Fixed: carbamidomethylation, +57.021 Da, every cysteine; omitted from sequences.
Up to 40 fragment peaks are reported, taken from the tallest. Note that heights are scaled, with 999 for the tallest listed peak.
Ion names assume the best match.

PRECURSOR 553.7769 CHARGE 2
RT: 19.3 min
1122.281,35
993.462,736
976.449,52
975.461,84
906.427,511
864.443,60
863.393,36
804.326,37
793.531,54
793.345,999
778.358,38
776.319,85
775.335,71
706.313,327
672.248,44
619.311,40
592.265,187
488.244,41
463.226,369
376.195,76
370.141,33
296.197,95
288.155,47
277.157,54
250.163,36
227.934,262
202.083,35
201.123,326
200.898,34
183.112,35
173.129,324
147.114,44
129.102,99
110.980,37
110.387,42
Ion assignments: {"y3": 376.195, "y4": 463.226, "y5": 592.265, "y6": 706.313, "y7": 793.345, "y8": 906.427, "y9": 993.462, "b2": 201.123, "y7-H2O": 775.335, "y7-NH3": 776.319, "y9-H2O": 975.461, "b2-H2O": 183.112, "b3-H2O": 296.197, "a2": 173.129, "int(SN)": 202.083, "int(SLS)": 288.155}
Candidates, best first:
* ISLSNESSNR, 0.99
Chemical formula: C43H75N15O19; Calculated monoisotopic mass: 1105.5364 Da; Error: +2.6 ppm; Backbone bonds with an ion: 7 of 9; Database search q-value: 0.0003

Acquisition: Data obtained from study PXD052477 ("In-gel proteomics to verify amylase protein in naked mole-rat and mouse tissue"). The study's record names Mus musculus and Heterocephalus glaber. Conditions of this sample: extract: in-gel tryptic digest. Enzymatic digestion was performed using trypsin. Note that the data were acquired on Orbitrap Exploris 480 with HCD fragmentation.